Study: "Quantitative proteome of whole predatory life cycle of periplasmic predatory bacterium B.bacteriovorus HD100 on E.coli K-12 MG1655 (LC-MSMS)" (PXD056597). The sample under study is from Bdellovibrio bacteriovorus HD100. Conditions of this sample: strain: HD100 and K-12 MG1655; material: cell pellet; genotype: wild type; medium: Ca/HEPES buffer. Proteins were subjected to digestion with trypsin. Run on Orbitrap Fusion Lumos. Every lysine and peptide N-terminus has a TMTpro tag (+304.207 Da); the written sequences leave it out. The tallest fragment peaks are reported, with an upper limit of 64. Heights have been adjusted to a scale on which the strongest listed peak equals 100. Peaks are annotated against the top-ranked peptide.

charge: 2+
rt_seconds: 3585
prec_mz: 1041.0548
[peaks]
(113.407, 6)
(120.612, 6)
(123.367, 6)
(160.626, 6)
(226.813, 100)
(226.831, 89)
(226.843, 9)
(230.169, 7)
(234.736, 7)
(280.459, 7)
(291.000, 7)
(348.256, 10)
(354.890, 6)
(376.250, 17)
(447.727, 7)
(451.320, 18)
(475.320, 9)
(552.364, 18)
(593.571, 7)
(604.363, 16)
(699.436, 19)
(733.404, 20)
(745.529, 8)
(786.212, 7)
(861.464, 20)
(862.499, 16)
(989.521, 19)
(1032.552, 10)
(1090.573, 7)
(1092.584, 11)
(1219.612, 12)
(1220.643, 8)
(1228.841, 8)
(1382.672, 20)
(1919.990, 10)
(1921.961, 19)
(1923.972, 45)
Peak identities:
mz,ion
451.320,y1
552.364,y2
699.436,y3
862.499,y4
1092.584,y6
1220.643,y7
376.250,b1
475.320,b2
604.363,b3
733.404,b4
861.464,b5
989.521,b6
1090.573,b7
1219.612,b8
1382.672,b9
348.256,a1
Top candidate: AVEEQQTEYFTK (confidence 0.99)
Modifications: only the fixed ones
Chemical formula: C81[13C]14H147N17[15N]4O30
Theoretical neutral mass: 2080.0974 Da
Mass error: -1.1 ppm
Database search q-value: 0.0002
Protein: Chromosome partition protein Smc (smc, Q6MNS9)